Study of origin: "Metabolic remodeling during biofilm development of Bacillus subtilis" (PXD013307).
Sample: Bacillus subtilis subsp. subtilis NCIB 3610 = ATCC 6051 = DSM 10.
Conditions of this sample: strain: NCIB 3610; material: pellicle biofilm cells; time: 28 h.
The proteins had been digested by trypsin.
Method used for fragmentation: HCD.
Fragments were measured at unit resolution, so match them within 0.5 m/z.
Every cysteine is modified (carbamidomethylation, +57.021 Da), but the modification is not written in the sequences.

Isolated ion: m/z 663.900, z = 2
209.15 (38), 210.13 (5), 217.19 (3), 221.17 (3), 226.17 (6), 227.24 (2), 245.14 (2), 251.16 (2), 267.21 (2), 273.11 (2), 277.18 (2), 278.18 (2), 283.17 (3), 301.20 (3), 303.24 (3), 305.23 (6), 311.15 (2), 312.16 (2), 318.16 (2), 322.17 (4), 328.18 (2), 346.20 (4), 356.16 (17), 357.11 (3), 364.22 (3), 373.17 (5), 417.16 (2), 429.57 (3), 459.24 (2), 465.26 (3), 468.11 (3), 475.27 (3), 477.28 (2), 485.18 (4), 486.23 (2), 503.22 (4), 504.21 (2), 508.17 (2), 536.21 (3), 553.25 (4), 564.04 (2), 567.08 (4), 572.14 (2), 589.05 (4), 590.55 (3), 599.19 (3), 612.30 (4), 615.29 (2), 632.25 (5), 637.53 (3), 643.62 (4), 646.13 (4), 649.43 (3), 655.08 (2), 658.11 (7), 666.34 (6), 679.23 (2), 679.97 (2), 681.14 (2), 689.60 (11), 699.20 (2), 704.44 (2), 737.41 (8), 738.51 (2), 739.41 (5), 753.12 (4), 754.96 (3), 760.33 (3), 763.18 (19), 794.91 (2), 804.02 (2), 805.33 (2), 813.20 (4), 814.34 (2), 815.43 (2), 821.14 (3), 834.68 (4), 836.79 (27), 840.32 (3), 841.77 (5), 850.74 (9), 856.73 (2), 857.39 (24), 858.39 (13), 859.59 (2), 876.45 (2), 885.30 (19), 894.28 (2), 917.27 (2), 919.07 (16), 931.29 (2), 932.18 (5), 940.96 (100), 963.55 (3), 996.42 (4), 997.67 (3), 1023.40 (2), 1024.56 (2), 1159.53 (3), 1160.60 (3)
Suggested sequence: LSYLLALHQLR
ID confidence: 0.90
Close rivals: none in contention
Elemental formula: C62H103N17O15 | Monoisotopic mass: 1325.7820 Da | Share of listed intensity explained: 7% | Bond coverage: 5 of 10 | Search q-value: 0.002 | Source protein: Type II methyltransferase M1.BsuMI (ydiO, O34939) | Position in protein: 417-427 | Species: Bacillus subtilis | Order not fixed by the main ion series: L1-Y3, H8-R11
Assigned peaks: b_3-H2O 346.20, b_3 364.22, y_4 553.25, y_5 666.34, y_6 737.41, y_6 isotope 738.51, y_7 850.74, y_8 963.55